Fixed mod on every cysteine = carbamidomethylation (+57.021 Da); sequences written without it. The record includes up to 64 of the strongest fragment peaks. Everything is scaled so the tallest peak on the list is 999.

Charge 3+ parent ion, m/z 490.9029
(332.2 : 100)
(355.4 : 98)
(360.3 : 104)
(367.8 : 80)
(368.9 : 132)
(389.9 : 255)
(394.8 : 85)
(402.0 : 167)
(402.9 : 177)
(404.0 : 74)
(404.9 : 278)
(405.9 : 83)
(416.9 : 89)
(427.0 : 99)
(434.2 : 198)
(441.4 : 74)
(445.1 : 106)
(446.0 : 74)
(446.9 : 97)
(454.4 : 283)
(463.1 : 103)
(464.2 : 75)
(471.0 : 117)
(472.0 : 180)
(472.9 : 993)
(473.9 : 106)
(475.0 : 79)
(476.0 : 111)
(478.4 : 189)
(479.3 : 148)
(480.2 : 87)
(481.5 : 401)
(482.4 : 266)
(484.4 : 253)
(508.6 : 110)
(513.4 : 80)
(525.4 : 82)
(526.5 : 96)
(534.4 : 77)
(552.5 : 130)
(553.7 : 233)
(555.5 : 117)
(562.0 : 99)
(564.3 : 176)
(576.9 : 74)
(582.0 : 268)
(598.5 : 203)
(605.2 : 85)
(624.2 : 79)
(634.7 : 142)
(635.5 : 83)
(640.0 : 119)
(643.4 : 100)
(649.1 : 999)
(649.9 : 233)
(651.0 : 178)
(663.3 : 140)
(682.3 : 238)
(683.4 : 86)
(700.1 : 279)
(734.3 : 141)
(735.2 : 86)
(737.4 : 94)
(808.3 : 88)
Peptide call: CHPQTIAVCQTR - high
PTMs: only the fixed ones | Formula: C59H99N21O19S2 | Mass error: +0.1 ppm | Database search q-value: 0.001 | From protein: Glycine cleavage system P protein (CHLRE_12g534800v5, A8IVM9) | Residues: 247-258 | Taxon: Chlamydomonas reinhardtii | Neutral mass: 1469.687 Da | Residues whose order the peaks leave open: C1-T5
Fragment ions: 367.8 is y6(2+) | 404.9 is b7(2+) | 454.4 is b8(2+) | 534.4 is b9(2+) | 564.3 is y4 | 598.5 is b10(2+) | 624.2 is b5 | 649.1 is b11(2+) | 663.3 is y5 | 734.3 is y6 | 735.2 is y6 iso1 | 737.4 is b6 | 808.3 is b7

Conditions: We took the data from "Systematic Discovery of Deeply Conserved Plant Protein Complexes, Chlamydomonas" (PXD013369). Derived from Chlamydomonas reinhardtii. Sample details: run type: fraction series; material: whole cells; fraction: 50. Peptides were generated by digestion with trypsin. Fragmentation was carried out by CID. Fragment m/z values are accurate only to about 0.5.